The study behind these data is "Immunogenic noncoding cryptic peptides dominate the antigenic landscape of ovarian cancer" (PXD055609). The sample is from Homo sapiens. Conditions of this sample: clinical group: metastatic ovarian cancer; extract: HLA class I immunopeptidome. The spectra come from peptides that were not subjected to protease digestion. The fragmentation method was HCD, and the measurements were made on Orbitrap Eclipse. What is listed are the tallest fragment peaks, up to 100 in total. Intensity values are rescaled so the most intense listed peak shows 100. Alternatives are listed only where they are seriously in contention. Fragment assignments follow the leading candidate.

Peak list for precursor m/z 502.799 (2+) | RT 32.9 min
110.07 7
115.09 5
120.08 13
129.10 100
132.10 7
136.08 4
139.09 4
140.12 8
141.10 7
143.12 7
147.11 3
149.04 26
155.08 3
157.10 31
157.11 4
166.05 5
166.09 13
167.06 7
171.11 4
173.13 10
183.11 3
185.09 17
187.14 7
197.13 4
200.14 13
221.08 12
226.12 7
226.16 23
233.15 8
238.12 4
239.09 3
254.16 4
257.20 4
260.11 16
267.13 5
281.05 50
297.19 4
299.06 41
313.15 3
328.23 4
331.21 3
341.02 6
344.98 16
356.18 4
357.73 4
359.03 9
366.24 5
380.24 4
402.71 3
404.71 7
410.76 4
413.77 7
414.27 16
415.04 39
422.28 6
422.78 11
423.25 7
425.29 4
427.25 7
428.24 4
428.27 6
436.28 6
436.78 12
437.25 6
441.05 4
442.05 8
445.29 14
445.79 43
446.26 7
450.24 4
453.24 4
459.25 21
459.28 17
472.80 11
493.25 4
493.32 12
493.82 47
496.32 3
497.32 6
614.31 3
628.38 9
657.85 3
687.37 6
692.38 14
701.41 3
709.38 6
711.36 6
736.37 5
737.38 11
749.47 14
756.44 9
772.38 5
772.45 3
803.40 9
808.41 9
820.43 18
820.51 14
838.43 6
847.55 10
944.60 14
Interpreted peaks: y1 = 132.10, y6 = 749.47, y7 = 820.51, y7++ = 410.76, y8++ = 459.28, b2 = 185.09, b4 = 313.15, b8++ = 437.25, b3-H2O = 238.12, b8-H2O++ = 428.24, a2 = 157.10, Imm-Y = 136.08
Sequence: SPAGKRYLL
How sure: good
Formula: C46H77N13O12; Intensity explained: 12%; Backbone bonds with an ion: 5 of 8; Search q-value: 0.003; From protein: Small ribosomal subunit protein mS27 (MRPS27, Q92552); Taxon: Homo sapiens; Precursor neutral mass: 1003.583 Da; Stretches of unproven order: K5-L8